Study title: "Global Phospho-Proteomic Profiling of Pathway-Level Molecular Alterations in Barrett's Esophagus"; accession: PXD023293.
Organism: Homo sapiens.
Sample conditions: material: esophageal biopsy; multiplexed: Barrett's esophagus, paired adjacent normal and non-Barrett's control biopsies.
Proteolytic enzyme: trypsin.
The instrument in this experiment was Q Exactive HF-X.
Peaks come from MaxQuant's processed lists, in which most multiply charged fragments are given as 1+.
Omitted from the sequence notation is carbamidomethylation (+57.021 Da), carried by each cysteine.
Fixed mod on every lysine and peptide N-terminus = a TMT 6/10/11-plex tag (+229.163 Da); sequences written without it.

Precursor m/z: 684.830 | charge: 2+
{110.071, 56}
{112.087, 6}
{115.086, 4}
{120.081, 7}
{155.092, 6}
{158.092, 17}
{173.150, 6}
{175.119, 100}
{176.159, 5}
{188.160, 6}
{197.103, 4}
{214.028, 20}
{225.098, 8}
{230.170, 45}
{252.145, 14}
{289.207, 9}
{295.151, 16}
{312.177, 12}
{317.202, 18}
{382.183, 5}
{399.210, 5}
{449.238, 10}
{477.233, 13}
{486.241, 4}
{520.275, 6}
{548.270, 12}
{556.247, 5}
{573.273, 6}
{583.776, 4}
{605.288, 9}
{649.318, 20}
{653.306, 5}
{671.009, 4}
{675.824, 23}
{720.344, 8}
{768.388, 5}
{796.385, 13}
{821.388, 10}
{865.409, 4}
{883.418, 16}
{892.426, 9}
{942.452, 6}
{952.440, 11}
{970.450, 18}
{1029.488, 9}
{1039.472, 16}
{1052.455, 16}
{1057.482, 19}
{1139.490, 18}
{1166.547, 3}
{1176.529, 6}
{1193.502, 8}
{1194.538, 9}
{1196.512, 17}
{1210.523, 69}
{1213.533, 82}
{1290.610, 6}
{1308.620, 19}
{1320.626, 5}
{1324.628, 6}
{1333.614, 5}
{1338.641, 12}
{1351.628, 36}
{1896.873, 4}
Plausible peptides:
  SCATFSSSHR | 99%
PTMs: only the fixed ones | Calculated monoisotopic mass: 1367.6455 Da | Intensity explained: 61% | Bonds covered: 9 of 9 | Source protein: Protein transport protein Sec31A (SEC31A, O94979) | Position in protein: 59-68 | Protein's organism: Homo sapiens | Precursor neutral mass: 1367.645 Da | Order not fixed by the main ion series: none
Fragment assignments:
{110.071, 56} H immonium
{112.087, 6} R-NH3 immonium
{115.086, 4} ?
{120.081, 7} F immonium
{155.092, 6} ?
{158.092, 17} y1-NH3+
{173.150, 6} ?
{175.119, 100} y1+
{176.159, 5} ?
{188.160, 6} ?
{197.103, 4} int SH-CO
{214.028, 20} ?
{225.098, 8} int SH
{230.170, 45} whole tag
{252.145, 14} ?
{289.207, 9} a1+
{295.151, 16} y2-NH3+
{312.177, 12} y2+
{317.202, 18} b1+
{382.183, 5} y3-NH3+
{399.210, 5} y3+
{449.238, 10} a2+
{477.233, 13} b2+
{486.241, 4} y4+
{520.275, 6} a3+
{548.270, 12} b3+
{556.247, 5} y5-NH3+
{573.273, 6} y5+
{583.776, 4} ?
{605.288, 9} ?
{649.318, 20} b4+
{653.306, 5} ?
{671.009, 4} ?
{675.824, 23} p-H2O++
{720.344, 8} y6+
{768.388, 5} a5+
{796.385, 13} b5+
{821.388, 10} y7+
{865.409, 4} b6-H2O+
{883.418, 16} b6+
{892.426, 9} y8+
{942.452, 6} a7+
{952.440, 11} b7-H2O+
{970.450, 18} b7+
{1029.488, 9} a8+
{1039.472, 16} b8-H2O+
{1052.455, 16} y9+
{1057.482, 19} b8+
{1139.490, 18} ?
{1166.547, 3} a9+
{1176.529, 6} b9-H2O+
{1193.502, 8} ?
{1194.538, 9} b9+
{1196.512, 17} ?
{1210.523, 69} ?
{1213.533, 82} ?
{1290.610, 6} ?
{1308.620, 19} ?
{1320.626, 5} ?
{1324.628, 6} ?
{1333.614, 5} ?
{1338.641, 12} ?
{1351.628, 36} ?
{1896.873, 4} ?